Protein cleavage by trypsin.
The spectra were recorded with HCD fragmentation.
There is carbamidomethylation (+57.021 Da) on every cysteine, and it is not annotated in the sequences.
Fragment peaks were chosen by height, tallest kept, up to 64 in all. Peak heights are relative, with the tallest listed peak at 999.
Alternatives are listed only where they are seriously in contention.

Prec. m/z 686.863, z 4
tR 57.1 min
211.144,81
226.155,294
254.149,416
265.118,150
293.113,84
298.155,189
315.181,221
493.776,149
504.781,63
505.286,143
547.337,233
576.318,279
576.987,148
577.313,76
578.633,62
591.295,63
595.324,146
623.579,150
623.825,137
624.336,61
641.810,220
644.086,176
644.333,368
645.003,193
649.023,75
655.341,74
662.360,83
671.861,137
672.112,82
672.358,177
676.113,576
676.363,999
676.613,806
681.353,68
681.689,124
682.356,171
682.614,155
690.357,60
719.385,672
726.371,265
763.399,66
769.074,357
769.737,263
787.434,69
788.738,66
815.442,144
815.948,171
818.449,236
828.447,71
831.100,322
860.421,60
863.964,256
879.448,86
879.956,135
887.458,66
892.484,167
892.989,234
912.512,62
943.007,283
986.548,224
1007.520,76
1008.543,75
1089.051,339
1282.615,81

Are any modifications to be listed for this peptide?
Yes, the following: carbamylation on the N-terminus.

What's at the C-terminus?
Lysine, symbol K.

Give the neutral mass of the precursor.
2743.423 Da, the result of (m/z minus 1.00728) times 4.

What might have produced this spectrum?
(carb)-PIWKYETGPGGTSRGKPAVGDMLRK
ID confidence: 99%
Not ruled out: nothing close

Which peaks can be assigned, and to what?
226.155 → a_2
254.149 → b_2
265.118 → int YE-28
293.113 → int YE
315.181 → int WK
493.776 → y_9^2+
547.337 → y_4
576.318 → y_17^3+
595.324 → y_18^3+
623.579 → y_23^4+
623.825 → y_23^4+ isotope
662.360 → y_5
682.356 → prec-18^4+
682.614 → prec-17^4+
719.385 → y_6
726.371 → y_21^3+
769.074 → y_22^3+
815.442 → y_16^2+
815.948 → y_16^2+ isotope
818.449 → y_7
831.100 → y_23^3+
860.421 → b_6
863.964 → y_17^2+
879.956 → b_16^2+
892.484 → y_18^2+
892.989 → y_18^2+ isotope
943.007 → y_19^2+
986.548 → y_9
1007.520 → y_20^2+
1089.051 → y_21^2+